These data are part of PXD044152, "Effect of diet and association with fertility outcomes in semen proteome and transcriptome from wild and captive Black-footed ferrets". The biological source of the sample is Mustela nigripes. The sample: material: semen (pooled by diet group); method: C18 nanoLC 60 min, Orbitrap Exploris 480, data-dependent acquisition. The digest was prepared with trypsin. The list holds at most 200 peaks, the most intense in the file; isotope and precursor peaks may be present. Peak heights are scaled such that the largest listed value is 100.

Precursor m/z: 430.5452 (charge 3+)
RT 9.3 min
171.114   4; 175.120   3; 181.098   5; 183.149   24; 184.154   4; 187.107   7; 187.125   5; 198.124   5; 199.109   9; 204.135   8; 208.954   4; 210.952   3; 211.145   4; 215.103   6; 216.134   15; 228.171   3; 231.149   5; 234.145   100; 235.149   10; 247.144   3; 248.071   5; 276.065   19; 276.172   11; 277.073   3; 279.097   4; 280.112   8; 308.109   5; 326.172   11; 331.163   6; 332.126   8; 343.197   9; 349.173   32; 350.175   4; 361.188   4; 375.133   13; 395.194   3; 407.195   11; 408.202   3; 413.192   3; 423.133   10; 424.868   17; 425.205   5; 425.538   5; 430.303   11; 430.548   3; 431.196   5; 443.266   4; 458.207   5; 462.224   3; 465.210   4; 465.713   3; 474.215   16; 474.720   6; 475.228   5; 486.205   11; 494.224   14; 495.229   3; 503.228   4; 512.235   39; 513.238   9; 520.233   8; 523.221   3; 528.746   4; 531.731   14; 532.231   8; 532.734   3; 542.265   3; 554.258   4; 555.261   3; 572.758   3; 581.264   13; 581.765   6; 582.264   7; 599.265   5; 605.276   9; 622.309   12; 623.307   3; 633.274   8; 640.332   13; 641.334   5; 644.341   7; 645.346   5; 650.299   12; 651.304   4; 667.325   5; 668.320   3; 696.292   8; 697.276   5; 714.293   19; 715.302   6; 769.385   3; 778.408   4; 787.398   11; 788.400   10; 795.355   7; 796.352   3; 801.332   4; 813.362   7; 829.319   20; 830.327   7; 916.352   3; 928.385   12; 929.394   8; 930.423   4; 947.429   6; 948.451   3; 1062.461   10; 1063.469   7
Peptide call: KVDC[+57.0215]FKYN[+0.9840]SK (prob. 99%)
Theoretical neutral mass: 1288.6122 Da
Cleavages seen: 8 of 9
Precursor neutral mass: 1288.614 Da
Stretches of unproven order: S9-K10
Peak annotations: y2 at 234.145, y3 at 349.173, y4 at 512.235, y5 at 640.332, y6 at 787.398, y7 at 947.429, y7++ at 474.215, y8 at 1062.461, y8++ at 531.731, y9++ at 581.264, b2 at 228.171, b3 at 343.197, b4 at 503.228, b5 at 650.299, b8++ at 528.746, y2-H2O at 216.134, y3-H2O at 331.163, y4-H2O at 494.224, y5-H2O at 622.309, y6-H2O at 769.385, y7-H2O++ at 465.210, y8-NH3++ at 523.221, y9-NH3++ at 572.758, b2-NH3 at 211.145, b3-NH3 at 326.172, b4-NH3 at 486.205, b5-NH3 at 633.274, b7-H2O++ at 462.224, b8-NH3++ at 520.233, precursor-NH3+++ at 424.868, precursor+++ at 430.548, int(VD-CO) at 187.107, int(VD) at 215.103, int(DC[+57.0215]-CO) at 248.071, int(DC[+57.0215]) at 276.065, int(FK) at 276.172, int(YN[+0.9840]) at 279.097, int(C[+57.0215]F-CO) at 280.112, int(C[+57.0215]F) at 308.109, int(VDC[+57.0215]) at 375.133, int(KYN[+0.9840]) at 407.195, int(DC[+57.0215]F) at 423.133, int(FKYN[+0.9840]) at 554.258, int(C[+57.0215]FKY) at 599.265, y2 isotope at 235.149, y3 isotope at 350.175, int(KYN[+0.9840]) isotope at 408.202, precursor-NH3+++ isotope at 425.205, precursor-NH3+++ 2nd isotope at 425.538, y7-H2O++ isotope at 465.713, y7++ isotope at 474.720, y4-H2O isotope at 495.229, y4 isotope at 513.238, y8++ isotope at 532.231, y8++ 2nd isotope at 532.734, y9++ isotope at 581.765, y9++ 2nd isotope at 582.264, y5-H2O isotope at 623.307, y5 isotope at 641.334, b5 isotope at 651.304, y6 isotope at 788.400, y8 isotope at 1063.469